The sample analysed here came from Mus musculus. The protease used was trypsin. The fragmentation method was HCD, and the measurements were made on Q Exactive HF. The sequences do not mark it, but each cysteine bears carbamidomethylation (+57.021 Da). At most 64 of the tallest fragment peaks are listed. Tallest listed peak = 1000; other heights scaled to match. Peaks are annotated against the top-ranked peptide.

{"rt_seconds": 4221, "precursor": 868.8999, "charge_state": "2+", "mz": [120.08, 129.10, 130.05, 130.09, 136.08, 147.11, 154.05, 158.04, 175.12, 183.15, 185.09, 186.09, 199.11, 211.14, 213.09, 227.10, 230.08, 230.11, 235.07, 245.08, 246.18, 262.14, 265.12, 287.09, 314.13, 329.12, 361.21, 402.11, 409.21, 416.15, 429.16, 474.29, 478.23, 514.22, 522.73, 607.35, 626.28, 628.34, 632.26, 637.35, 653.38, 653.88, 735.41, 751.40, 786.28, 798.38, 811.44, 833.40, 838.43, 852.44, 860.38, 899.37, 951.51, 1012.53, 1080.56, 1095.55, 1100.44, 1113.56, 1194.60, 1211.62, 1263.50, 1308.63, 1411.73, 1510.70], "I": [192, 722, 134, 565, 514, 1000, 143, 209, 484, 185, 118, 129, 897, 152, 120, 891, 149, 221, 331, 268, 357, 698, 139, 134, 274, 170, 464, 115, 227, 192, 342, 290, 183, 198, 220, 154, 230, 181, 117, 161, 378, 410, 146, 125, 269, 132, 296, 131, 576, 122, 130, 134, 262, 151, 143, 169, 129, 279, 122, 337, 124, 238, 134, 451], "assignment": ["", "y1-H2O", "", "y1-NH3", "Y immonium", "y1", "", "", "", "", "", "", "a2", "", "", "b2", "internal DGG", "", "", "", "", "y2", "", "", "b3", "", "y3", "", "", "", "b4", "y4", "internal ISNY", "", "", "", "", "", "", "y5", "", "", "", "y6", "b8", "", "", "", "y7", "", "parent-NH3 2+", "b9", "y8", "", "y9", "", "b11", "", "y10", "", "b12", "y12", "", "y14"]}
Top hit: PESDGGNEISNYLVDK
Confidence in the match: confident, 99%
Mods: none
Calculated mass: 1735.7901 Da
Error: -2.8 ppm
Matched intensity: 56%
Bonds covered: 13 of 15
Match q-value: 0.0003